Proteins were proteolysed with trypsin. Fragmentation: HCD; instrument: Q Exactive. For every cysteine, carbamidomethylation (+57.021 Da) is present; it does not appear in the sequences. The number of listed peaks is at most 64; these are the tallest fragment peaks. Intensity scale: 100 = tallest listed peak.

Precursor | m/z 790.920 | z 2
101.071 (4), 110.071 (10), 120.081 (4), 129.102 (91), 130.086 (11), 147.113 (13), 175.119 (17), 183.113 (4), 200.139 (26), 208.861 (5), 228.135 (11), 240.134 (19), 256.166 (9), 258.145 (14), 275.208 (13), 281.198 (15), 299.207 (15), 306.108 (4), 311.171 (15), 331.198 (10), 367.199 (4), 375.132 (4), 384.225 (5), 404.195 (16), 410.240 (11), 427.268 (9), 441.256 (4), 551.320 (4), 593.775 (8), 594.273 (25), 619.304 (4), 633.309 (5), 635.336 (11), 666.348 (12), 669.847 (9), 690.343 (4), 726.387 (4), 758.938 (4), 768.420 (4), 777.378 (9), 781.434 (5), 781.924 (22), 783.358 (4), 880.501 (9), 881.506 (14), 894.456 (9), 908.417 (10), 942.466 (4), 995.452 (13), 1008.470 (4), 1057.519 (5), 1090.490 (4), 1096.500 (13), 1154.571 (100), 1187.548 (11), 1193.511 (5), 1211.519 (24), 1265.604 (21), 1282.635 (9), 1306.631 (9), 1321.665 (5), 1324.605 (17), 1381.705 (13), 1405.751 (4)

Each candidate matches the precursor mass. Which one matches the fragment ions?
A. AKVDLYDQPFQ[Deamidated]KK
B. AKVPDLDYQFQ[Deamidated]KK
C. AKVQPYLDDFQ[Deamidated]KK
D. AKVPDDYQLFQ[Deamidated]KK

C. Ion matches (b and y): 8 for A, 8 for B, 13 for C and 8 for D.

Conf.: secure
Annotated peaks:
101.07  imm Q
120.08  imm F
129.10  y1-H2O
130.09  y1-NH3
147.11  y1
183.11  b2-NH3
200.14  b2
228.14  int. VQ
258.15  int. Q[Deamidated]K
275.21  y2
281.20  b3-H2O
299.21  b3
410.24  b4-NH3
427.27  b4
551.32  y4
633.31  y10-NH3(2+)
666.35  y5
894.46  y7
1057.52  y8
1154.57  y9
1265.60  y10-NH3
1282.64  y10
1306.63  b11
1381.71  y11